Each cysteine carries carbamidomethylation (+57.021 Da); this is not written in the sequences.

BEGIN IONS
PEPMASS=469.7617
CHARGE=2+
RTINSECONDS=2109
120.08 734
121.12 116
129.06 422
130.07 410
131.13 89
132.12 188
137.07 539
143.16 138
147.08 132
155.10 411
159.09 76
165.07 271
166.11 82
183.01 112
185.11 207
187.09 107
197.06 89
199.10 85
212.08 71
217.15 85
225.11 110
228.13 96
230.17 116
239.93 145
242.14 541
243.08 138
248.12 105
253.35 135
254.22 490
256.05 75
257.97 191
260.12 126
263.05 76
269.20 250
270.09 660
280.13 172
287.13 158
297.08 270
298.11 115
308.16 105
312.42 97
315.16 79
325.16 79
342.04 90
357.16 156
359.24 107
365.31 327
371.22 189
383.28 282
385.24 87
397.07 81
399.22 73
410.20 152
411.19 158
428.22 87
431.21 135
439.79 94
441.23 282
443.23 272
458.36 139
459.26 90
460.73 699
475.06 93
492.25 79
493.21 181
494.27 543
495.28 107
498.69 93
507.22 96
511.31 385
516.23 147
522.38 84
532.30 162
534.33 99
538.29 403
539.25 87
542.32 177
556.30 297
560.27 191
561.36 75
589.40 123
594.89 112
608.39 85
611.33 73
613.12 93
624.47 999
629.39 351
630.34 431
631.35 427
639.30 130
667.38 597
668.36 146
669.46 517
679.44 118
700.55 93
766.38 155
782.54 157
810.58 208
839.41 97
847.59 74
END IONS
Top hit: QWLQEVK[Label:13C(6)15N(2)] (confidence 99%)
Monoisotopic mass: 937.5113 Da | Share of listed intensity explained: 32% | Source protein: Aspartate aminotransferase, mitochondrial (GOT2, P00505) | Residues: 339-345 | Taxon: Homo sapiens | Residues whose order the peaks leave open: none
Interpreted peaks: 155.10 (y1), 254.22 (y2), 383.28 (y3), 511.31 (y4), 256.05 (y4++), 624.47 (y5), 810.58 (y6), 315.16 (b2), 428.22 (b3), 556.30 (b4), 137.07 (y1-H2O), 297.08 (b2-H2O), 410.20 (b3-H2O), 411.19 (b3-NH3), 538.29 (b4-H2O), 667.38 (b5-H2O), 766.38 (b6-H2O), 287.13 (a2), 460.73 (precursor-H2O++), 159.09 (immonium W)

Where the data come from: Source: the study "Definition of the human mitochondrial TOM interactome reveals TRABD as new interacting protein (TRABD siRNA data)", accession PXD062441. Organism: Homo sapiens. Recorded for this sample: strain: HEK293 Flp-In T-REx; material: whole cell lysate; medium: SILAC DMEM high glucose with 10% dialyzed FBS; time: 72 h after siRNA transfection; silac mix: TRABD siRNA versus non-targeting siRNA. Enzyme: trypsin. Fragmentation was carried out by HCD, with Orbitrap Ascend as the instrument. MS2 resolution: low (0.5 m/z tolerance).